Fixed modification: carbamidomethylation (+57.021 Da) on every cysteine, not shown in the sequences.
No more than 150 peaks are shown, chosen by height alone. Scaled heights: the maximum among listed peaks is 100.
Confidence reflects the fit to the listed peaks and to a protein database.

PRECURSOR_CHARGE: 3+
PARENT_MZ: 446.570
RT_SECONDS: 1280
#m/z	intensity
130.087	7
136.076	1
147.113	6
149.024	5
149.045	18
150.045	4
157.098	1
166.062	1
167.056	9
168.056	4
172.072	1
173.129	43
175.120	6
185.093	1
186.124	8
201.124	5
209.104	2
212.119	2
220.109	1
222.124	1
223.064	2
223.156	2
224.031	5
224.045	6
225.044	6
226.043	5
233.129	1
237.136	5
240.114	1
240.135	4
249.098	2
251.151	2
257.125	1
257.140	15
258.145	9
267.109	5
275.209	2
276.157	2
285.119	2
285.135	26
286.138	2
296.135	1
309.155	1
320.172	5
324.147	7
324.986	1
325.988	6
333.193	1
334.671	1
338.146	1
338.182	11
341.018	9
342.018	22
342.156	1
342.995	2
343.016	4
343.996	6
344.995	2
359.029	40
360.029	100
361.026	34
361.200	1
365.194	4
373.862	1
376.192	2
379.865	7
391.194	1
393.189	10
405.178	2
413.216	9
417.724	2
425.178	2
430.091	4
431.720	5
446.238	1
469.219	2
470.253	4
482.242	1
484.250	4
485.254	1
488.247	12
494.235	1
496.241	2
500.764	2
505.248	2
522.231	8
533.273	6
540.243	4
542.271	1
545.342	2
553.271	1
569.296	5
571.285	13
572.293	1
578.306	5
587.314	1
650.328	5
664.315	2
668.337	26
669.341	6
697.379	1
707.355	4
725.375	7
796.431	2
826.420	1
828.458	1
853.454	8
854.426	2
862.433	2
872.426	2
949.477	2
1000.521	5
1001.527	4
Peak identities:
a2 173.13
y6 668.34
y5 571.29
b3 338.18
internal PSAH 393.19
y2-H2O 258.15
y3 413.22
y8 853.45
internal PSAHE 522.23
y1-NH3 130.09
y10+++ 379.87
y1 147.11
y6 iso1 669.34
b2 201.12
y6-H2O 650.33
b3-H2O 320.17
y10++ 569.30
y9 1000.52
y4 484.25
y9 iso1 1001.53
internal HFGK 470.25
y9++ 500.76
internal SAHE 425.18
y2 276.16
y7 796.43
internal SAH 296.14
y5-H2O 553.27
internal HFG 342.16
internal AHE 338.15
b5 542.27
internal FGK 333.19
y5 iso1 572.29
y6++ 334.67
y4 iso1 485.25
Assignment: TVHFGKPSAHEK
Probability correct: 99%
PTMs: none; Share of listed intensity explained: 31%; Bond coverage: 10 of 11; Organism: Cajanus cajan; Precursor neutral mass: 1336.688 Da

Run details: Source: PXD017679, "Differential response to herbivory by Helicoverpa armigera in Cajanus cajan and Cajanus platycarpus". Sample species: Cajanus cajan. Protease for the digest: trypsin. The data come from Q Exactive HF.